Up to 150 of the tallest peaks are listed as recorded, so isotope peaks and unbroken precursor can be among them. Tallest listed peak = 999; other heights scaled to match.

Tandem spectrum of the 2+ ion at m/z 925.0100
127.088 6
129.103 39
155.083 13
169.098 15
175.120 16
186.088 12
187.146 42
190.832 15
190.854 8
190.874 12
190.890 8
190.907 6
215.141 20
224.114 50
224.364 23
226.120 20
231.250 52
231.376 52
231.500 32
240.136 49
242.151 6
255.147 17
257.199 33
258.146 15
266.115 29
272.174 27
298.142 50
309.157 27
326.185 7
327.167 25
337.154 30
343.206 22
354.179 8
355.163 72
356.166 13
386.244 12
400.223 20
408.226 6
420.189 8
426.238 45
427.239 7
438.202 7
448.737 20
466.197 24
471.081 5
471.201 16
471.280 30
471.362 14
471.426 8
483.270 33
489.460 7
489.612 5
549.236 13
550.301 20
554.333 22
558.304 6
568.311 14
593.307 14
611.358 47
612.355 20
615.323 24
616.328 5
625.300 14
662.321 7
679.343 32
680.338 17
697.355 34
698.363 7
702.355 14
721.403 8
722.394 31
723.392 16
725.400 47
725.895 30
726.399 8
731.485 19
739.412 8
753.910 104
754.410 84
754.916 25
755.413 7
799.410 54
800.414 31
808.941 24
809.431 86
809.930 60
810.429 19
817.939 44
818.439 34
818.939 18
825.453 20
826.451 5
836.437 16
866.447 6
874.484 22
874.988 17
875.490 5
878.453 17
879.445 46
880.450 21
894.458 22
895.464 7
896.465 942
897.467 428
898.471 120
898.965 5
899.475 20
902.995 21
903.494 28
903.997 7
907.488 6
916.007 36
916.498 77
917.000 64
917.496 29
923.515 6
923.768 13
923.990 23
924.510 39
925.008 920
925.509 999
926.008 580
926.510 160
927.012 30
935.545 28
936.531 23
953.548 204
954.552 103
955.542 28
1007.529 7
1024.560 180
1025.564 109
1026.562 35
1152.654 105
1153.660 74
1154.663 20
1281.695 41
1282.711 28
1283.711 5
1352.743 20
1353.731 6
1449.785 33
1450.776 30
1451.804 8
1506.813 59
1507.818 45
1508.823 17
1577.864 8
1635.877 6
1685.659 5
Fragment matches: internal GP-CO 127.088, internal GP 155.083, internal PA 169.098, y1 175.120, internal QG 186.088, a2 187.146, b2 215.141, internal GPA 226.120, internal EK-H2O 240.136, internal LQ 242.151, y2-NH3 255.147, internal KK 257.199, internal EK 258.146, y2 272.174, internal PAE 298.142, y3-NH3 326.185, y3 343.206, internal QGPA 354.179, internal GPAE 355.163, internal GPAE 13C 356.166, internal EKK 386.244, b4 400.223, internal PAEK 426.238, internal PAEK 13C 427.239, y9 2+ 448.737, b6-H2O 550.301, internal PAEKK 554.333, y5 558.304, b6 568.311, y6 615.323, y6 13C 616.328, b7-H2O 679.343, b7-NH3 680.338, b7 697.355, b7 13C 698.363, y7 702.355, y14 2+ 725.400, y14 2+ 13C 725.895, y14 2+ 13C2 726.399, b15 2+ 753.910, b15 2+ 13C 754.410, b15 2+ 13C2 754.916, b15 2+ 13C3 755.413, y8 799.410, y8 13C 800.414, y16-H2O 2+ 808.941, y16-NH3 2+ 809.431, y16-NH3 2+ 13C 809.930, y16-NH3 2+ 13C2 810.429, y16 2+ 817.939, y16 2+ 13C 818.439, y16 2+ 13C2 818.939, b8 825.453, b8 13C 826.451, y17 2+ 874.484, y17 2+ 13C 874.988, y17 2+ 13C2 875.490, y9-H2O 878.453, y9-NH3 879.445, y9-NH3 13C 880.450, y9 896.465, y9 13C 897.467, y9 13C2 898.471, y9 13C3 899.475, precursor-H2O 2+ 916.007, precursor-NH3 2+ 916.498, precursor-NH3 2+ 13C 917.000, precursor-NH3 2+ 13C2 917.496, precursor 2+ 925.008, precursor 2+ 13C 925.509, precursor 2+ 13C2 926.008, precursor 2+ 13C3 926.510, b9-H2O 935.545, b9-NH3 936.531, b9 953.548, b9 13C 954.552, y10-NH3 1007.529, y10 1024.560, y10 13C 1025.564, y10 13C2 1026.562, y11 1152.654, y11 13C 1153.660, y11 13C2 1154.663, y12 1281.695, y13 1352.743, y14 1449.785, b15 1506.813, b15 13C 1507.818, b15 13C2 1508.823
Suggested sequence: TLQGPAEKKPPSGSQAPR 0.99
Mods: none | Chemical formula: C79H133N25O26 | Theoretical neutral mass: 1847.9854 Da | Precursor error: +10.9 ppm | Share of listed intensity explained: 86% | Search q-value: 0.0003 | From protein: Structure-specific endonuclease subunit SLX4 (SLX4, Q8IY92) | Protein positions: 102-119 | Observed mass: 1848.005 Da | Order not shown by the fragments: Q3-G4, S14-Q15

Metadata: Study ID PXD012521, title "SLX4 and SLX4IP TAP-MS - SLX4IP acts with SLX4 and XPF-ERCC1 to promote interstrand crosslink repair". In terms of species, the sample is from Homo sapiens. The enzyme used for digestion was trypsin. Spectra were acquired by HCD fragmentation; the instrument was Q Exactive.